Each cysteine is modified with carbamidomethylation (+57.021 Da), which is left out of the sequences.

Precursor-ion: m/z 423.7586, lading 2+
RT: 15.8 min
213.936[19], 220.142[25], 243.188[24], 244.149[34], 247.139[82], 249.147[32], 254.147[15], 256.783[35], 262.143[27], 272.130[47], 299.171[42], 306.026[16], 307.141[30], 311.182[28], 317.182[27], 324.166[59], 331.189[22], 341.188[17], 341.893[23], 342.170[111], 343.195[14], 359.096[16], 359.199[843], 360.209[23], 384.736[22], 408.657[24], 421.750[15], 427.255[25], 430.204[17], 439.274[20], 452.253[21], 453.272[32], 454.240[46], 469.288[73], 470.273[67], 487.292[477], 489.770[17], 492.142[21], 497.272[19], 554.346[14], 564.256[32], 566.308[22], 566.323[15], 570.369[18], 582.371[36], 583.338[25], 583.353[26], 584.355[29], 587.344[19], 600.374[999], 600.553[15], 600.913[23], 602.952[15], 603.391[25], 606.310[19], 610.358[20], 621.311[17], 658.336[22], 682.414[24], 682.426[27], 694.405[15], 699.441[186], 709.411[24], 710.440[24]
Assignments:
359.199,y3+ +PSR
487.292,y4+ +K
244.149,y4++
600.374,y5+ +I
699.441,y6+ +V
247.139,b2+ +FV
341.188,y3-H2O+
342.170,y3-NH3+
583.353,y5-NH3+
682.414,y6-NH3+
Ranked matches:
- FVIKPSR 98%
PTMs: none; Molecular formula: C40H67N11O9; Bonds covered: 4 of 6; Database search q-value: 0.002; Stretches of unproven order: P5-R7

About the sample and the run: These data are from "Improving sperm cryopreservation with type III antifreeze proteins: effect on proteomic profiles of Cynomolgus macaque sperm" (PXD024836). The sample: organism: Macaca fascicularis; material: sperm. The sample was digested using trypsin. Which instrument? timsTOF Pro.